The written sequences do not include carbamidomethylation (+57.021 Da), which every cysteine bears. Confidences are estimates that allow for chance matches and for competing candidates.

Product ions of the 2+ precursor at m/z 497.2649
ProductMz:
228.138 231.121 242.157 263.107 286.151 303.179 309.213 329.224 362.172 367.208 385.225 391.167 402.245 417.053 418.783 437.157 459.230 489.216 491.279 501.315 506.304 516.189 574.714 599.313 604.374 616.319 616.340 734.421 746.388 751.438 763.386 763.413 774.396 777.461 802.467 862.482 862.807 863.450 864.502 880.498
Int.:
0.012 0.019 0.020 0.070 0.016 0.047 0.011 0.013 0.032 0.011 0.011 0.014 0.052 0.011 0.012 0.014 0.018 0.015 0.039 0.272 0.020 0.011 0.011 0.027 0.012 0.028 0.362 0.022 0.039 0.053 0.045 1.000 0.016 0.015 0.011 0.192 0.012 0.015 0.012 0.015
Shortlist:
#1 MVFDVVQR: 99%
PTMs: none
Formula: C44H72N12O12S
Monoisotopic mass: 992.5113 Da
Error: +3.9 ppm
Matched intensity: 78%
Fragment annotation: y2 303.179; y3 402.245; y4 501.315; y5 616.340; y6 763.413; y7 862.482; y2-NH3 286.151; y3-NH3 385.225; y5-NH3 599.313; y6-NH3 746.388; int VFD 362.172

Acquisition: enzyme=trypsin. Which instrument? timsTOF Pro.